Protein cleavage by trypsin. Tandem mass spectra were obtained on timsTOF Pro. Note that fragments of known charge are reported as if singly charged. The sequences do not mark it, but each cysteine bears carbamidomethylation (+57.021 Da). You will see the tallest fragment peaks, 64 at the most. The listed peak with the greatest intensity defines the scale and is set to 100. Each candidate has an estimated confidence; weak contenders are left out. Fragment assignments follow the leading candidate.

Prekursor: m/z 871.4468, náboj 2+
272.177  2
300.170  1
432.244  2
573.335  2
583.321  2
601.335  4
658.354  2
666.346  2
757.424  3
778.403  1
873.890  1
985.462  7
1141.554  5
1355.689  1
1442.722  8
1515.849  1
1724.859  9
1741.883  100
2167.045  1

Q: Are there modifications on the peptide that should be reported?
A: Yes, modified as follows: hydroxyisobutyrylation on K4.

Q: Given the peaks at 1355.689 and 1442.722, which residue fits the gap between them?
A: That is a gap of 87.033, so it matches serine (S) (residue mass 87.032).

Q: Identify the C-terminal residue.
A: Lysine, symbol K.

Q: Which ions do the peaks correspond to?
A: 432.24 -> y4 | 666.35 -> y6 +SF | 985.46 -> y9 +DGF | 1141.55 -> y11 +GV | 1355.69 -> y12 +K[hydroxyisobutyryl] | 1442.72 -> y13 +S | 778.40 -> y14++ +L | 300.17 -> b2 +WL | 601.34 -> b4 +SK[hydroxyisobutyryl] | 658.35 -> b5 +G | 757.42 -> b6 +V | 583.32 -> b4-H2O | 272.18 -> a2 | 573.34 -> a4 | 1741.88 -> precursor

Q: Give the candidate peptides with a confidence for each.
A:
1. WLSK[hydroxyisobutyryl]GVDGFSFDAVK (0.90)

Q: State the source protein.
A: Amino acid transporter heavy chain SLC3A1 (Slc3a1, Q91WV7), residues 302 to 316.

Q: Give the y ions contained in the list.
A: y4, y6, y9, y11, y12, y13 and y14.

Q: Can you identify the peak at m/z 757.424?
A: mz=757.424; ion=b6; description=the first 6 residues (WLSKGV), charge 1+

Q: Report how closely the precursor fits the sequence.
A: Using the theoretical m/z of 871.4434, one obtains an error of +3.9 ppm.